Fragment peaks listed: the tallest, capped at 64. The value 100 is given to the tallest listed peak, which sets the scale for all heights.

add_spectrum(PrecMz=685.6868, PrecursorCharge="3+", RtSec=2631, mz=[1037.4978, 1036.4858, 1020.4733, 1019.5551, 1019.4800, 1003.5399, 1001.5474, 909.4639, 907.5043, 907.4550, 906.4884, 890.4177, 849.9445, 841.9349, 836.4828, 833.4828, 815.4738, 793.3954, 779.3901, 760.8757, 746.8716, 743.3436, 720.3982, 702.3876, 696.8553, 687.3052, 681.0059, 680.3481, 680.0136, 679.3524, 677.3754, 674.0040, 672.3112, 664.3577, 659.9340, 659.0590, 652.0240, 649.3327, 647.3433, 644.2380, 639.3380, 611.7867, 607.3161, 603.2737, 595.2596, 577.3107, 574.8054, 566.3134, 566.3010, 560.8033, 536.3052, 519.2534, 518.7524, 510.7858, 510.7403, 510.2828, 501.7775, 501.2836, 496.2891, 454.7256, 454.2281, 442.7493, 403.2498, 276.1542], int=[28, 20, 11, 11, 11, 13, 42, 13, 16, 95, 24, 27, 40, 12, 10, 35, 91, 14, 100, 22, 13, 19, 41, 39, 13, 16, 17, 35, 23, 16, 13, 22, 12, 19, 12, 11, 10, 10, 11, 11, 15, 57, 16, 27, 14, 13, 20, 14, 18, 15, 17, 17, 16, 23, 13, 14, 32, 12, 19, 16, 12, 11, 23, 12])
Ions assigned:
mz,ion
276.1542,y2
454.2281,y7++
501.2836,b8-H2O++
501.7775,b8-NH3++
510.2828,b8++
518.7524,y8++
519.2534,y8++ isotope
536.3052,y4
566.3010,b9-NH3++
574.8054,b9++
603.2737,y9-NH3++
607.3161,b5
611.7867,y9++
647.3433,y5-NH3
664.3577,y5
680.0136,precursor-NH3+++
680.3481,precursor-NH3+++ isotope
702.3876,b6-H2O
720.3982,b6
779.3901,y6
793.3954,y12++
815.4738,b7-H2O
833.4828,b7
849.9445,y13++
890.4177,y7-NH3
906.4884,y14++
907.4550,y7
1001.5474,b8-H2O
1019.5551,b8
1036.4858,y8
Assignment: ENILHLLWEQDQFLEK
Reliability: confident, 99%
Mods: none
Chemical formula: C95H143N23O28
Monoisotopic mass: 2054.0473 Da
Precursor mass error: -4.2 ppm
Share of listed intensity explained: 65%
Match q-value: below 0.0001

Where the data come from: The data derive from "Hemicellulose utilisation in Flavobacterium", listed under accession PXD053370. The sample comes from Flavobacterium sp. F52. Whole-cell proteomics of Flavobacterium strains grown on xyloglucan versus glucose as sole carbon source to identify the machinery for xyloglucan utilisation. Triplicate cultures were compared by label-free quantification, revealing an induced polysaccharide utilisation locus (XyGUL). Sample details: material: whole cells; medium: minimal A medium with glucose. Digest: trypsin. Data acquired on Orbitrap Fusion.